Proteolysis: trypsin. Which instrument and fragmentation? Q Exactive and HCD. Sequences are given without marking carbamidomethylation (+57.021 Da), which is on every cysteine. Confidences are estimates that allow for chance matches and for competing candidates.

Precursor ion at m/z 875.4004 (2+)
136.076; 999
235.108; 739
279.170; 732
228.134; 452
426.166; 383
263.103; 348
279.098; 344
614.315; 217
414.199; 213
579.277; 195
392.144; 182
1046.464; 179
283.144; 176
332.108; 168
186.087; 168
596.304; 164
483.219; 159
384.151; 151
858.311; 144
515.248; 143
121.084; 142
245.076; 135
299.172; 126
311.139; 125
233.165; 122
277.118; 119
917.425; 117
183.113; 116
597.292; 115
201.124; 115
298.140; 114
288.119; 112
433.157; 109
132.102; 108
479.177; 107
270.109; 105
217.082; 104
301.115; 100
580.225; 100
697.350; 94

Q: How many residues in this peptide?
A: 15 residues in total.

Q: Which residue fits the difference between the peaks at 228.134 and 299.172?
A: Delta = 71.038; match: alanine (A) (residue mass 71.037).

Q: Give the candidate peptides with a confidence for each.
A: LNADTVTSDEFYDFL
P(correct): 0.99

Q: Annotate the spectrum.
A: 136.076 -> imm. Y; 235.108 -> int DF-CO; 279.170 -> y2; 228.134 -> b2; 426.166 -> int FYD; 263.103 -> int DF; 279.098 -> int YD; 614.315 -> b6; 414.199 -> b4; 392.144 -> int DEF; 1046.464 -> b10; 283.144 -> int FY-CO; 332.108 -> int SDE; 186.087 -> int NA; 596.304 -> b6-H2O; 515.248 -> b5; 245.076 -> int DE; 299.172 -> b3; 311.139 -> int FY; 277.118 -> int EF; 917.425 -> b9; 183.113 -> int TV-H2O; 597.292 -> b6-NH3; 201.124 -> int TV; 288.119 -> int ADT; 433.157 -> int TSDE; 132.102 -> y1; 479.177 -> int SDEF; 270.109 -> int ADT-H2O; 217.082 -> int DT; 301.115 -> int NAD; 697.350 -> b7-H2O

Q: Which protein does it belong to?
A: Fe-S oxidoreductase (COPRO5265_1239, B5Y9U8, Coprothermobacter proteolyticus), residues 252 to 266.

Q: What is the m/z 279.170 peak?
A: That's y2 at m/z 279.170, in other words the last 2 residues (FL), charge 1+.

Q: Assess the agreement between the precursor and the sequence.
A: The computed m/z is 875.3963; the error is therefore +4.6 ppm.